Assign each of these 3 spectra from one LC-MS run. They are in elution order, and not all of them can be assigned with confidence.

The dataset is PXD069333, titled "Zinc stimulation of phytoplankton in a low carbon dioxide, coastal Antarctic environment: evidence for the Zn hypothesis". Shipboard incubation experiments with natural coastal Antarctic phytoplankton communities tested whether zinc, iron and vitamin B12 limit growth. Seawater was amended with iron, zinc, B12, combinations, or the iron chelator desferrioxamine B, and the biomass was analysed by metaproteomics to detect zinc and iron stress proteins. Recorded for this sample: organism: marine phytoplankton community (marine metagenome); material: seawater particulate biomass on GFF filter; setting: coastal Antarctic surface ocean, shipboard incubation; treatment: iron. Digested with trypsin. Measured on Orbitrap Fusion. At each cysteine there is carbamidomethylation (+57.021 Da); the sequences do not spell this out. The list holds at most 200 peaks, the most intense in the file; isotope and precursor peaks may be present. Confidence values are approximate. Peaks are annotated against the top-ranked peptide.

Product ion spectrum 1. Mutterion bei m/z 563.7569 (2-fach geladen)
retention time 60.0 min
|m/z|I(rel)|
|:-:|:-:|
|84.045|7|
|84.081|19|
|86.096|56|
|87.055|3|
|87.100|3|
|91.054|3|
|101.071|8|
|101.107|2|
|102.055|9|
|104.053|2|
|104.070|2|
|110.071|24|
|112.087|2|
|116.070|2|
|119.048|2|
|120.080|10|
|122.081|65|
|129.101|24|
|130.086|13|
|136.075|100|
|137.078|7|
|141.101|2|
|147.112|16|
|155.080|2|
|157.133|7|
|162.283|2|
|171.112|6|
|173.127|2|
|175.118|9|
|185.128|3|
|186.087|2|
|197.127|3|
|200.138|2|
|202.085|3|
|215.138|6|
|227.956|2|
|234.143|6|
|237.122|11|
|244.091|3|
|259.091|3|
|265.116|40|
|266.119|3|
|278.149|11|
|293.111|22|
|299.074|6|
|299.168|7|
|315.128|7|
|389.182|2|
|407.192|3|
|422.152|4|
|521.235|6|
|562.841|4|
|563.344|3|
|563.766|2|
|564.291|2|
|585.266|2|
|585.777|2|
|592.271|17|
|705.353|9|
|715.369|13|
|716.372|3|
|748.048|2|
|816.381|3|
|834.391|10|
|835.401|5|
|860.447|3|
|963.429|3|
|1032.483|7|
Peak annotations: none
Leading candidate: unassigned

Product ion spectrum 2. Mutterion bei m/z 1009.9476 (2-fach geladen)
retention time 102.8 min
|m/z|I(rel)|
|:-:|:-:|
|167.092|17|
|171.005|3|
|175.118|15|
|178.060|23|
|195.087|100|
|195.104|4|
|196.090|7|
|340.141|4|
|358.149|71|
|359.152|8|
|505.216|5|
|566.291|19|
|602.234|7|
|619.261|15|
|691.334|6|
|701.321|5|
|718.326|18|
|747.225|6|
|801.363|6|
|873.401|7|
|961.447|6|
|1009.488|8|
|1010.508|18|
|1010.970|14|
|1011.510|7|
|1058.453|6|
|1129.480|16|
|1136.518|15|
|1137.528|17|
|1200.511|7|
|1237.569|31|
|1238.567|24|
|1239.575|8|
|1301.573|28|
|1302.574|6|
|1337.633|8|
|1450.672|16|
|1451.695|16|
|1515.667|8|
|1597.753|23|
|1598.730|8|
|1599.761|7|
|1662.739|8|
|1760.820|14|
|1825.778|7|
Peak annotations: none
Leading candidate: no confident match

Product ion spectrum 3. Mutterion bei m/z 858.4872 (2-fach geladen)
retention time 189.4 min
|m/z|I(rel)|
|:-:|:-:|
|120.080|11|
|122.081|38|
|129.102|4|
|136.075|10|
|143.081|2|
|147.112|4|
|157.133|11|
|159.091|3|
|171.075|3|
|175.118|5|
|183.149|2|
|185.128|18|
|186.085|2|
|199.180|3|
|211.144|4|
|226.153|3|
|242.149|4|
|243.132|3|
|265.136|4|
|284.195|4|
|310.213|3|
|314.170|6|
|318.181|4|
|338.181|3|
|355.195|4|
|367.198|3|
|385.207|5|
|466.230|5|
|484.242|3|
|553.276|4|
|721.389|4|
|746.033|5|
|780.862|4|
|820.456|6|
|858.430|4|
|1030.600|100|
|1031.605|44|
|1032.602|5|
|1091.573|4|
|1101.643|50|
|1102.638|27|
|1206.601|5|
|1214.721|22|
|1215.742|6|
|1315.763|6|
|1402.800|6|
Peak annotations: none
Leading candidate: unassigned